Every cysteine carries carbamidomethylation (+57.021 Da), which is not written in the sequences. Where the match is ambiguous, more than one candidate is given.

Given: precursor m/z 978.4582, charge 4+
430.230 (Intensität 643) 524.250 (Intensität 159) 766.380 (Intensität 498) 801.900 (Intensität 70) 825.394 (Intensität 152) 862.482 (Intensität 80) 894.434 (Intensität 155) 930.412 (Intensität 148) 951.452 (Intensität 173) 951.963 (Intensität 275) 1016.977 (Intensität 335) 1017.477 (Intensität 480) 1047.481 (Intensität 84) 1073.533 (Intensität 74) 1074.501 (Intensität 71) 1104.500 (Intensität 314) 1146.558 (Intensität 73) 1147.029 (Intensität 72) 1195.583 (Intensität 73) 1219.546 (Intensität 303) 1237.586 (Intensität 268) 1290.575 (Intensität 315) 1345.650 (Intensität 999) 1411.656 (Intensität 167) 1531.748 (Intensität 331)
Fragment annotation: {"430.230": "y4+", "766.380": "y14++", "801.900": "y15++", "894.434": "y17++", "930.412": "b9+", "951.452": "y18++", "951.963": "y18++ 13C", "1016.977": "y19++", "1017.477": "y19++ 13C", "1073.533": "y20++", "1146.558": "y21-NH3++", "1219.546": "b12-H2O+", "1531.748": "y14+"}
Top hit: MSPTDLADVSGYTYTYLMNGQAPDGNWTGVFKPGEK
Confidence: 60%
Observed mass: 3909.804 Da

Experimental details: The material is from Pseudomonas putida KT2440. Recorded for this sample: strain: PaW85 (KT2440 isogenic); material: whole cells; genotype: truA deletion; medium: M9 glucose + casamino acids; time: mid-log phase. Cleaved with trypsin. Spectrometer: LTQ Orbitrap XL.